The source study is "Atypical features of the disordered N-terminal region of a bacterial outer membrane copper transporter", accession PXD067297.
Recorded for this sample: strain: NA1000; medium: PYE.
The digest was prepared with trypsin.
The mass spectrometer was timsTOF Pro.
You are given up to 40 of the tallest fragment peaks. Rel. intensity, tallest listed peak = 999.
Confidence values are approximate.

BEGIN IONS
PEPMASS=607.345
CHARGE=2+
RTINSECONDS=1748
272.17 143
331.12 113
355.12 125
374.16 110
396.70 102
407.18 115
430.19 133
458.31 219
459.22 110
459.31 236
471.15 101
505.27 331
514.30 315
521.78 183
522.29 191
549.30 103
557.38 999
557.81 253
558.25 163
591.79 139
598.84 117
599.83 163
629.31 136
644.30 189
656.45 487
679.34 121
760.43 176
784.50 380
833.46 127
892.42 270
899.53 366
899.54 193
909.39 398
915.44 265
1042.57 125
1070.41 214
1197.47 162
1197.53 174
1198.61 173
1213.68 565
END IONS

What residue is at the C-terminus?
R = arginine.

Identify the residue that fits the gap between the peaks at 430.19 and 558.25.
gap=128.06; residue=glutamine (Q); residue mass=128.06

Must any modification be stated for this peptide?
Modifications to report: none.

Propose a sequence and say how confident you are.
VSQDQVVAIVR - 99%

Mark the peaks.
SQD internal 331.12, b4 430.19, y4 458.31, y9++ 514.30, y10-NH3++ 549.30, y5 557.38, y10++ 557.81, b5 558.25, p-NH3++ 598.84, y6 656.45, y7 784.50, y8 899.53, p 1213.68

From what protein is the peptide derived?
Hydroxymethylglutaryl-CoA lyase (CCNA_00500, A0A0H3C5J6), residues 153 to 163.

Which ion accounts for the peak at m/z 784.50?
Peak m/z 784.50 -> y7: the last 7 residues (QVVAIVR), charge 1+.